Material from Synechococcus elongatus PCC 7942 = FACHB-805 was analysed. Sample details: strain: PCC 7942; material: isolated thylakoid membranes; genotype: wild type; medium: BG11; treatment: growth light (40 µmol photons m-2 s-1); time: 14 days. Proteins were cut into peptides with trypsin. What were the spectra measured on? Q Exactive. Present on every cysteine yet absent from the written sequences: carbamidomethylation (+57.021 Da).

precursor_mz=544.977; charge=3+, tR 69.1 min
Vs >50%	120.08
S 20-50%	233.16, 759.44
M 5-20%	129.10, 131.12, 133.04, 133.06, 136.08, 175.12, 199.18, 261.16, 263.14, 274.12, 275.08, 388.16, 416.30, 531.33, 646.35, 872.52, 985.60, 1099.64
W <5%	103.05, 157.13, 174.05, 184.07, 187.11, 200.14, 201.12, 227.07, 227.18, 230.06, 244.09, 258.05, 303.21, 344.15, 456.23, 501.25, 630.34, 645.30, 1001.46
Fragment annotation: y1 = 175.12, y2 = 303.21, y3 = 416.30, y4 = 531.33, y5 = 646.35, y6 = 759.44, y7 = 872.52, y8 = 985.60, y9 = 1099.64, y10^2 = 630.34, b2 = 261.16, y3-NH3^2 = 200.14, a2 = 233.16, internal-LL-CO = 199.18, internal-LL = 227.18, internal-LC = 274.12, internal-CN = 275.08, internal-LDD = 344.15, internal-LCN = 388.16, internal-LLCN = 501.25, immonium F = 120.08, immonium C(cam) = 133.04
Top hit: FLLCNLLLDDLKR, probability 0.99
PTMs: only the fixed ones
Chemical formula: C74H125N19O20S
Share of listed intensity explained: 81%
Backbone bonds with an ion: 11 of 12
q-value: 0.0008
Precursor neutral mass: 1631.909 Da
Cleavage: one end was not made by the enzyme
Residues the ladder does not order: F1-L2